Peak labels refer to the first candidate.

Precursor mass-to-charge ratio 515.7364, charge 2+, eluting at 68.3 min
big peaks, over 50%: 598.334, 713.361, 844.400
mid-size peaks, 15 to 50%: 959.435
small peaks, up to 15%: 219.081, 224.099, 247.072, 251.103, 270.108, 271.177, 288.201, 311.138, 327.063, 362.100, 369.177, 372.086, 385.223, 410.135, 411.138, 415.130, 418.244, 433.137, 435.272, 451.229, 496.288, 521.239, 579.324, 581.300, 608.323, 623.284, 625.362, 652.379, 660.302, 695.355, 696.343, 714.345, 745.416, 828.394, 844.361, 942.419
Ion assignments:
y2	288.201
y3	435.272
y4	598.334
y5	713.361
y6	844.400
y7	959.435
b4	433.137
y2-NH3	271.177
y3-NH3	418.244
y4-NH3	581.300
y5-H2O	695.355
y5-NH3	696.343
b4-H2O	415.130
int(DM-CO)	219.081
int(DM)	247.072
int(YF)	311.138
int(DMD)	362.100
int(MDY)	410.135
Ranked matches:
* ADMDYFLR - secure, 99%
Formula: C46H67N11O14S; Precursor mass error: -0.7 ppm; Matched intensity: 82%; Bonds covered: 6 of 7; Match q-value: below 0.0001; From protein: Serine palmitoyltransferase 2 (lcb2, Q09925); Taxon: Schizosaccharomyces pombe; Neutral mass: 1029.458 Da; Residues the ladder does not order: L7-R8

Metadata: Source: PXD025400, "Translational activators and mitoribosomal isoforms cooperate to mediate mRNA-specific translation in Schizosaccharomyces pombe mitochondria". The sample under study is from Schizosaccharomyces pombe 927. Recorded for this sample: material: mitochondria; extract: anti-cMyc immunoprecipitate. The enzyme used for digestion was trypsin. Source instrument: timsTOF Pro.